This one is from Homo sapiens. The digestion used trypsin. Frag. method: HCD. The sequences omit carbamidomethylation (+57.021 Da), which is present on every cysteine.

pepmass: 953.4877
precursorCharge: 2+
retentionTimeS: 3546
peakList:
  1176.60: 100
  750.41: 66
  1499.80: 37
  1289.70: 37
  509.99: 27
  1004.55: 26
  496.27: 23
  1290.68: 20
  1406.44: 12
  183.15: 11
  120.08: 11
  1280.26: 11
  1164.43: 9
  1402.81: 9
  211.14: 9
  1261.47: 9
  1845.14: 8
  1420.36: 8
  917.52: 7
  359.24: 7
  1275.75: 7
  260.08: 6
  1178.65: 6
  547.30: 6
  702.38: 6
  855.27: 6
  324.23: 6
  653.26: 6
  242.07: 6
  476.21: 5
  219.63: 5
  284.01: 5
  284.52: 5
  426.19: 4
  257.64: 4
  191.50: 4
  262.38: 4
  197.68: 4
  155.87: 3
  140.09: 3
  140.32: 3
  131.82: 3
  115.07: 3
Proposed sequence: GDSFPLLGDSGTVLGMALR (prob. 90%)
PTMs: none | Monoisotopic mass: 1904.9666 Da | Precursor mass error: -3.0 ppm | Matched intensity: 57% | Measured neutral mass: 1904.961 Da | Residues the ladder does not order: G1-S3, P5-L7, G8-D9, G11-L14, G15-M16, A17-R19
Peak assignments: 359.24 is y3; 547.30 is y5; 917.52 is y9; 1004.55 is y10; 1176.60 is y12; 1499.80 is y15; 750.41 is y15^2+; 260.08 is b3; 242.07 is b3-H2O; 183.15 is int PL-CO; 211.14 is int PL; 496.27 is int PLLGD; 120.08 is imm F